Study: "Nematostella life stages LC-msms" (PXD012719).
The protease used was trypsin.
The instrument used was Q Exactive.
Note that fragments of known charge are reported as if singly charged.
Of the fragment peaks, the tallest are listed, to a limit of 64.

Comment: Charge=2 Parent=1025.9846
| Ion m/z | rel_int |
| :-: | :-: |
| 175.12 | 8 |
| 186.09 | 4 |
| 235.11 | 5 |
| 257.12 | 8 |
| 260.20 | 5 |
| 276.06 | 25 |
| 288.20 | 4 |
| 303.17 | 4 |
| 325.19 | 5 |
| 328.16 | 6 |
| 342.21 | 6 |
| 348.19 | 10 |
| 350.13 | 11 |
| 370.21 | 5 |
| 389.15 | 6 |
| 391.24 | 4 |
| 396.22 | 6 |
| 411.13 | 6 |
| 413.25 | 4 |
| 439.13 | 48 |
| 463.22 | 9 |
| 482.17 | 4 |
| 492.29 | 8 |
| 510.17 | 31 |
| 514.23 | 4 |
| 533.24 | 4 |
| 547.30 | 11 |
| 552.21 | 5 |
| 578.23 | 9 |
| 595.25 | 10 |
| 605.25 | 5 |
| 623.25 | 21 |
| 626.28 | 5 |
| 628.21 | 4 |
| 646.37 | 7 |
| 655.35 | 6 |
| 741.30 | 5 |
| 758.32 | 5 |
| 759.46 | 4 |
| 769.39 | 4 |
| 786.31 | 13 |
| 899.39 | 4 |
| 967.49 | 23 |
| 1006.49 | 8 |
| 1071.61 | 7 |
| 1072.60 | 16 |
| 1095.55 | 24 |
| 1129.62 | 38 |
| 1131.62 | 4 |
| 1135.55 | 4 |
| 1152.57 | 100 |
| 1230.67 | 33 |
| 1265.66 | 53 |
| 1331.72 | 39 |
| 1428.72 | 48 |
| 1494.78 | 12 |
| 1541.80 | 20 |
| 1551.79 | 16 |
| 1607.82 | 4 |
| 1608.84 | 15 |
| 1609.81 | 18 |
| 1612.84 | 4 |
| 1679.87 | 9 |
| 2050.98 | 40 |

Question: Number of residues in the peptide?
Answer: It has 18 residues.

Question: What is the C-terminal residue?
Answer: Lysine [K].

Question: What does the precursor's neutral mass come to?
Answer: M = (m/z − 1.00728) × 2 = 2049.955 Da.

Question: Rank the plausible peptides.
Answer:
  C[Carbamidomethyl]DYALYLGAGPTNYTMLK	99%

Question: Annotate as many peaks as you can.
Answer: y11 1152.57, y12 1265.66, b3 439.13, y13 1428.72, b4 510.17, b2 276.06, y10 1095.55, y8 967.49, b5 623.25, y14 1541.80, b6 786.31, internal DYA 350.13, internal YAL 348.19, a5 595.25, internal DYAL 463.22, y4 492.29, a3 411.13, y5 655.35, internal YA 235.11, y2 260.20, a6 758.32, y11-NH3 1135.55, b7 899.39, a4 482.17, y15 1612.84, internal GAG 186.09, y6 769.39, y3 391.24

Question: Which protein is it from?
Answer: Multifunctional protein CAD (NEMVEDRAFT_v1g189113, A7SF31), residues 1538 to 1555 (other genes whose proteins hold it: 1).